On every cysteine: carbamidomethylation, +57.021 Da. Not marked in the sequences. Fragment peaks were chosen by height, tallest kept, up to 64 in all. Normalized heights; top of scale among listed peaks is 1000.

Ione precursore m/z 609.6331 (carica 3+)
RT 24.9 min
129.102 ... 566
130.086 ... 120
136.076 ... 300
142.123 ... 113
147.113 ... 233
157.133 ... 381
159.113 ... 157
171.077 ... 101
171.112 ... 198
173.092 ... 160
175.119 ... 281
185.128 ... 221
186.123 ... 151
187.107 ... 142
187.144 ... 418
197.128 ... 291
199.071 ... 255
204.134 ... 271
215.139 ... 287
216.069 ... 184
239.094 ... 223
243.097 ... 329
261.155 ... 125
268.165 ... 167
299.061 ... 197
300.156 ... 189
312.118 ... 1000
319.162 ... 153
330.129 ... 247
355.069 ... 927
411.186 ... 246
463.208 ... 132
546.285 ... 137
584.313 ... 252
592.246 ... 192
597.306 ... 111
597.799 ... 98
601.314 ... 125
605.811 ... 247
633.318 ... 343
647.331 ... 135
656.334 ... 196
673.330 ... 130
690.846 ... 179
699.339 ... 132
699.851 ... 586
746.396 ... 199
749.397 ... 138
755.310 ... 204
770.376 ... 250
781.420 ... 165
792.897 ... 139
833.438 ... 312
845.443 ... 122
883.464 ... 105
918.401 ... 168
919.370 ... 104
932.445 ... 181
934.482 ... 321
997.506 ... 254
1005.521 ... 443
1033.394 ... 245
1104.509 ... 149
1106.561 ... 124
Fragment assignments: y1 +K = 147.113; y2 +G = 204.134; y3 +D = 319.162; y5 +HK = 584.313; y6 +D = 699.339; y7 +A = 770.376; y8 +L = 883.464; y9 +N = 997.506; y12++ +GGV = 605.811; y13++ +T = 656.334; y14++ +S = 699.851; y16++ +SV = 792.897; b2 +(ac)-AE = 243.097; b3 +S = 330.129; y1-H2O = 129.102; y1-NH3 = 130.086; y2-H2O = 186.123; y2-NH3 = 187.107; y12-NH3++ = 597.306; y13-H2O++ = 647.331; y14-H2O++ = 690.846; b3-H2O = 312.118; b4-H2O = 411.186; internal LAD = 300.156
Interpretation: (ac)-AESVSTGGVNLADHKDGK (prob. 99%)
Modified residues: acetylation on the N-terminus | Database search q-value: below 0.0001 | Measured neutral mass: 1825.877 Da | Order not shown by the fragments: A1-E2, G7-V9, H14-K15
Probably mixed in: LTATSLSGEVNK, 2+, precursor 610.33. Ions: b2 = 215.139; y2 = 261.155; y5 = 546.285; y6 = 633.318; y8 = 833.438; y9 = 934.482; y10 = 1005.521; y11 = 1106.561

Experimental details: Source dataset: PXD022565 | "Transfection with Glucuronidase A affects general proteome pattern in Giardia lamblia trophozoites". The sample was taken from Giardia duodenalis assemblage B. Sample details: strain: WBC6; material: trophozoites; genotype: wild type (untransfected); medium: modified TYI-S-33. Enzyme used for proteolysis: trypsin. Instrument and fragmentation method: Q Exactive HF, HCD.